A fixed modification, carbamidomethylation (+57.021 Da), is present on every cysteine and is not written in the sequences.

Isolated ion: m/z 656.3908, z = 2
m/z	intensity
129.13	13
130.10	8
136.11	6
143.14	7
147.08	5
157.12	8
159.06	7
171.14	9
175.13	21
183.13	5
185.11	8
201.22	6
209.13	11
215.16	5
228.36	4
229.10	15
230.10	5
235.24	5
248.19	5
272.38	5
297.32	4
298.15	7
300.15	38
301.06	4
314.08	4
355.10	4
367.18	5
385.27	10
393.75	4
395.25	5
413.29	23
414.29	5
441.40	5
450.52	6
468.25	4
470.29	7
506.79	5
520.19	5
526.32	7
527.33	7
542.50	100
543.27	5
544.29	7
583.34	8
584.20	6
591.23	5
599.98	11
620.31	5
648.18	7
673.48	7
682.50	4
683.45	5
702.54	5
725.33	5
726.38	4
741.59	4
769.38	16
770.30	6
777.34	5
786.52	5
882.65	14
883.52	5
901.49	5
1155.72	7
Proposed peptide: IDALLLEVNRR (firm)
Calculated monoisotopic mass: 1310.7670 Da
Share of listed intensity explained: 51%
Cleavages seen: 8 of 10
From protein: DUF3090 domain-containing protein (MSMEI_4094, I7G4K0)
Species: Mycolicibacterium smegmatis
Precursor neutral mass: 1310.767 Da
Labelled peaks:
175.13	y1
544.29	y4
673.48	y5
786.52	y6
393.75	y6²⁺
506.79	y8²⁺
542.50	y9²⁺
599.98	y10²⁺
229.10	b2
300.15	b3
413.29	b4
157.12	y1-H2O
769.38	y6-NH3
395.25	b4-H2O
201.22	a2
385.27	a4
414.29	b4 13C
770.30	y6-NH3 13C

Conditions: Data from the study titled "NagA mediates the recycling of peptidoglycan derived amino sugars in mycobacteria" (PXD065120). The sample was taken from Mycolicibacterium smegmatis. Sample conditions: material: whole cells; medium: Middlebrook 7H9; time: mid-exponential phase (OD600 0.8); genotype: wild type. Proteolytic enzyme: trypsin. The experiment used Orbitrap Fusion as its mass spectrometer. Fragment tolerance: 0.5 m/z.